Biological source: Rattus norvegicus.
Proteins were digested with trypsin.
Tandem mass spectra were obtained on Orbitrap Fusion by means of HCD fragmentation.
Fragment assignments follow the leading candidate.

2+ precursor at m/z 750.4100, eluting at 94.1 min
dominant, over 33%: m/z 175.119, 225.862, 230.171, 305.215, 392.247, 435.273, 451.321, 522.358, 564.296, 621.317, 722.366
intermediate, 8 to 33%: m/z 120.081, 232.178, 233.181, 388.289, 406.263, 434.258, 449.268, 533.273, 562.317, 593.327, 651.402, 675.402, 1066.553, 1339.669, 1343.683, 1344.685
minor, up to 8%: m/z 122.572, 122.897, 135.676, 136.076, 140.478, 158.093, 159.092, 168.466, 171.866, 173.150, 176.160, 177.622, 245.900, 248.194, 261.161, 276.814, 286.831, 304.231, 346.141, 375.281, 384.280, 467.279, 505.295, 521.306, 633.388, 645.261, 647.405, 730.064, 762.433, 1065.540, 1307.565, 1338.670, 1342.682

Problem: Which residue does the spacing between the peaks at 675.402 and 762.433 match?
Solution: The separation is 87.031, consistent with serine (S) at residue mass 87.032.

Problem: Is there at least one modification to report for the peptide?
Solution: Yes. On the peptide: a TMTpro tag on the N-terminus.

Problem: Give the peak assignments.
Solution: 175.119 -> y1+ +R; 435.273 -> y3+ +FI; 1066.553 -> y10+; 434.258 -> b1+ +(tmtpro)-E; 505.295 -> b2+ +A; 562.317 -> b3+ +G; 675.402 -> b4+ +I; 762.433 -> b5+ +S; 1065.540 -> b8+ +STD; 158.093 -> y1-NH3+; 533.273 -> y4-NH3+; 406.263 -> a1+; 647.405 -> a4+; 120.081 -> imm(F); 305.215 -> whole tag

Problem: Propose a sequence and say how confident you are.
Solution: (tmtpro)-EAGISSTDFIR (very high)

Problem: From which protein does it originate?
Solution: Methionine--tRNA ligase, mitochondrial (Mars2, D4A9V7), residues 120 to 130.

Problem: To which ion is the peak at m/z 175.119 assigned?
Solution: Identity of m/z 175.119: y1+ - the last residue (R), charge 1+.

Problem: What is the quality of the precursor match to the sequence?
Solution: The calculated m/z is 750.4049, so the error is +6.8 ppm.